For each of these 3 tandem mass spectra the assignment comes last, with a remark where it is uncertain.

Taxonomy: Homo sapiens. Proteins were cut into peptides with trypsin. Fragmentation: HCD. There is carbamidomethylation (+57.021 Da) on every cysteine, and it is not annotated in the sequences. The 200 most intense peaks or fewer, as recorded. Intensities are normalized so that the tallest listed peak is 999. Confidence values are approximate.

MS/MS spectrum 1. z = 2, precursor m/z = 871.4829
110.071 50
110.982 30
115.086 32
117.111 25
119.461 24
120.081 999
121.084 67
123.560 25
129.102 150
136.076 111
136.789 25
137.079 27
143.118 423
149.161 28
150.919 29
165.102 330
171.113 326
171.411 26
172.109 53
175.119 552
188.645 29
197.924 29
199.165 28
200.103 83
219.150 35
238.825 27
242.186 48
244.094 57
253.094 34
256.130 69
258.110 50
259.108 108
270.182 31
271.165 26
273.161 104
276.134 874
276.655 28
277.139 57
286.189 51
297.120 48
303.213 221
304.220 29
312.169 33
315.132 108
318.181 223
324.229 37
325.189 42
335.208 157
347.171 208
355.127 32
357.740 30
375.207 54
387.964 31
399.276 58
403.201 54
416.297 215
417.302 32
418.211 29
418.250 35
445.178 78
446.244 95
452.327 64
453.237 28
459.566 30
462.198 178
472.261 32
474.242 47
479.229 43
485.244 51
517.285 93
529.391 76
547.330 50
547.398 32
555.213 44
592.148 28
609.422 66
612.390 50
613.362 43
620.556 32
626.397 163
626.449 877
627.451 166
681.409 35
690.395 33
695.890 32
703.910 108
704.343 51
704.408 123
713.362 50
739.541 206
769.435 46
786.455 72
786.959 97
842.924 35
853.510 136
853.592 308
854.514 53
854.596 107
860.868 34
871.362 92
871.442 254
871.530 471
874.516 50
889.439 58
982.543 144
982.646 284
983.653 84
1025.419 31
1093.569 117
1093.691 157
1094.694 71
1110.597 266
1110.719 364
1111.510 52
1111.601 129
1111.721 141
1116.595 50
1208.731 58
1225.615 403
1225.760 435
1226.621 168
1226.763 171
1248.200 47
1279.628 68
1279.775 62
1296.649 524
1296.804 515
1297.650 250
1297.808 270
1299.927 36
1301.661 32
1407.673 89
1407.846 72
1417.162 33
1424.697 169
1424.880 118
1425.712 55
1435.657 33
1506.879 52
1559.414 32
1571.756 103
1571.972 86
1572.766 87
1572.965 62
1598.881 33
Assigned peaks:
y1 +R	175.119
y2 +K	303.213
y3 +L	416.297
b2 +AV	171.113
b3 +F	318.181
b4 +Q	446.244
y2-NH3	286.189
y3-NH3	399.276
a2	143.118
int. ANQ[+0.9840]	315.132
int. LPI	324.229
int. NLP	325.189
int. FQA	347.171
imm(F)	120.081
imm(F) iso1	121.084
y3 iso1	417.302
Top candidate: AVFQANQ[+0.9840]ENLPILKR [40%]; alternatively AVFQAN[+0.9840]QENLPILKR [30%]; alternatively AVFQANQEN[+0.9840]LPILKR [25%]
Too few site-determining ions to place the modification firmly.

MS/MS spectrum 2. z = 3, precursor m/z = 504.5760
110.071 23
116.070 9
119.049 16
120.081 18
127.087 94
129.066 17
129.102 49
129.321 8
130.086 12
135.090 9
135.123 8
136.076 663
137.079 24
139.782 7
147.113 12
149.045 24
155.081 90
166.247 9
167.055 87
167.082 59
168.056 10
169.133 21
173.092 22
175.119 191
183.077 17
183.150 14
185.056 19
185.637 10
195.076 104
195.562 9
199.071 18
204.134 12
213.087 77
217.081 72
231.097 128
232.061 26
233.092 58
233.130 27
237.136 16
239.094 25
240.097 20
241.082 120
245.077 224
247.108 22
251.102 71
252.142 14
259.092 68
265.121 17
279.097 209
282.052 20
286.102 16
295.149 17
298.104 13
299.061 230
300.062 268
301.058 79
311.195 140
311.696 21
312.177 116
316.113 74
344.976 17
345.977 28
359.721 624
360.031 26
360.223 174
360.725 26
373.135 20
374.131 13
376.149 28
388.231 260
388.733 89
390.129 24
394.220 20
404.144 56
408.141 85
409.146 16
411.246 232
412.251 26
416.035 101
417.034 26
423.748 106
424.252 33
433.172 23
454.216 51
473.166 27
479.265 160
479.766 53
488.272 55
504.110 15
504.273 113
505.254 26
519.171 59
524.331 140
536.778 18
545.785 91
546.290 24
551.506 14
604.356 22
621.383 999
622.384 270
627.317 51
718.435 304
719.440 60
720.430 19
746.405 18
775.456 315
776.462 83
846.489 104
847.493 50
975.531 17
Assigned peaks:
y1 +R	175.119
y2 +H	312.177
y3 +V	411.246
y4 +I	524.331
y5 +P	621.383
y5++	311.195
y6 +P	718.435
y6++	359.721
y7 +G	775.456
y7++	388.231
y8 +A	846.489
y8++	423.748
y9 +E	975.531
y9++	488.272
y10++ +D	545.785
y11++ +Y	627.317
b2 +Q[+0.9840]E	259.092
y2-NH3	295.149
y3-NH3	394.220
y5-NH3	604.356
y9-H2O++	479.265
y10-H2O++	536.778
b2-H2O	241.082
b3-H2O	404.144
b4-H2O	519.171
a2	231.097
int. GP-CO	127.087
int. AG	129.066
int. GP	155.081
int. DE-CO	217.081
int. VH	237.136
int. DE	245.077
int. YD-CO	251.102
int. YD	279.097
int. DEA-H2O	298.104
int. DEA	316.113
int. DEAG	373.135
int. EYD-H2O	390.129
int. EYD	408.141
imm(H)	110.071
imm(Y)	136.076
imm(Y) iso1	137.079
y5++ iso1	311.696
y6++ iso1	360.223
y6++ iso2	360.725
y7++ iso1	388.733
int. EYD iso1	409.146
y3 iso1	412.251
y8++ iso1	424.252
y9-H2O++ iso1	479.766
y10++ iso1	546.290
y5 iso1	622.384
y6 iso1	719.440
y7 iso1	776.462
y8 iso1	847.493
Top candidate: Q[+0.9840]EYDEAGPPIVHR [99%]

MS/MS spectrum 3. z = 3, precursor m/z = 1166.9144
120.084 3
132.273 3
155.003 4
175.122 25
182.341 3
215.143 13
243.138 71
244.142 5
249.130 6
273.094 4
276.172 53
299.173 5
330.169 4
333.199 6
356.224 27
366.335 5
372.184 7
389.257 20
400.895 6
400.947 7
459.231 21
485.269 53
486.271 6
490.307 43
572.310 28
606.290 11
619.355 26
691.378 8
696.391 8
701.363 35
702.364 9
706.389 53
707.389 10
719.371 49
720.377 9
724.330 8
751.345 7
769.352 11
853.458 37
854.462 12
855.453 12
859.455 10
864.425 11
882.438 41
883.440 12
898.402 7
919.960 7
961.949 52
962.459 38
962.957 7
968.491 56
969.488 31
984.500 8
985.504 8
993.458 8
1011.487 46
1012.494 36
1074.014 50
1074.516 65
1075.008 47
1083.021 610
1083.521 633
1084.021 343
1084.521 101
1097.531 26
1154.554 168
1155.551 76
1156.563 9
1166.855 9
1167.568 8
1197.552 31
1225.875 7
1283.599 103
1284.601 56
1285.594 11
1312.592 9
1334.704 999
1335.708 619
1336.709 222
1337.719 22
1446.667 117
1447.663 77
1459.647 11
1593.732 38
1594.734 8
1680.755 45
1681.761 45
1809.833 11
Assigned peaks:
y1 +R	175.122
y2 +T	276.172
y3 +L	389.257
y4 +T	490.307
y5 +E	619.355
y6 +S	706.389
y7 +F	853.458
y8 +D	968.491
y9 +E	1097.531
y10 +G	1154.554
y11 +E	1283.599
y12 +Y	1446.667
y13 +F	1593.732
y14 +S	1680.755
y16++ +IE	961.949
y18++ +IE	1083.021
y18-H2O++	1074.014
int. TL	215.143
int. IE	243.138
int. IEI	356.224
int. EIE	372.184
int. IEIE	485.269
imm(F)	120.084
int. IE iso1	244.142
int. IEIE iso1	486.271
y6 iso1	707.389
y7 iso1	854.462
y16++ iso1	962.459
y16++ iso2	962.957
y8 iso1	969.488
y18-H2O++ iso1	1074.516
y18++ iso1	1083.521
y18++ iso2	1084.021
y18++ iso3	1084.521
y10 iso1	1155.551
y10 iso2	1156.563
y11 iso1	1284.601
y11 iso2	1285.594
y12 iso1	1447.663
y13 iso1	1594.734
y14 iso1	1681.761
Top candidate: AKRALSSQHQARIEIESFYEGEDFSETLTR [90%]